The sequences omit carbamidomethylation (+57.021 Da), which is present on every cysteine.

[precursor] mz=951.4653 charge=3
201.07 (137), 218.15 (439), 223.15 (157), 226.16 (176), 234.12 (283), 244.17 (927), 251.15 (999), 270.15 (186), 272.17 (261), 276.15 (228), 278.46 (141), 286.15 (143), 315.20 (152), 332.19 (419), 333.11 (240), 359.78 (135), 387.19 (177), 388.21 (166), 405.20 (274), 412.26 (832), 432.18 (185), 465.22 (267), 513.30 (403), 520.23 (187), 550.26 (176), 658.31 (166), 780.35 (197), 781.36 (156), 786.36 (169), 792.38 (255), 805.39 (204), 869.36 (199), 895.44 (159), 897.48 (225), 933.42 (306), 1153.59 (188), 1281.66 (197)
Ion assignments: 244.17 = y2; 315.20 = y3; 412.26 = y4; 513.30 = y5; 897.48 = y8; 1153.59 = y10; 1281.66 = y11; 251.15 = b2; 388.21 = b3; 792.38 = b6; 465.22 = b7^2+; 658.31 = b11^2+; 226.16 = y2-18; 223.15 = a2; 387.19 = LGSE internal
Rank 1: LHHQFEHLGSEQQQQQQQQTPAPK
Probability correct: 99%
Competing matches: n/a
Modified residues: none; Molecular formula: C122H186N40O40; Precursor error: -0.3 ppm; Intensity explained: 52%; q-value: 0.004; Species: Caenorhabditis elegans; Residues whose order the peaks leave open: L1-H2, Q4-E6, L8-E11, P23-K24

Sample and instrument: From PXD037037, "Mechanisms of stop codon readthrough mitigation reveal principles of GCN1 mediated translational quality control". The study covers Caenorhabditis elegans and Homo sapiens. Digest: trypsin. The peptide ions were fragmented by HCD; the mass spectrometer was Q Exactive HF.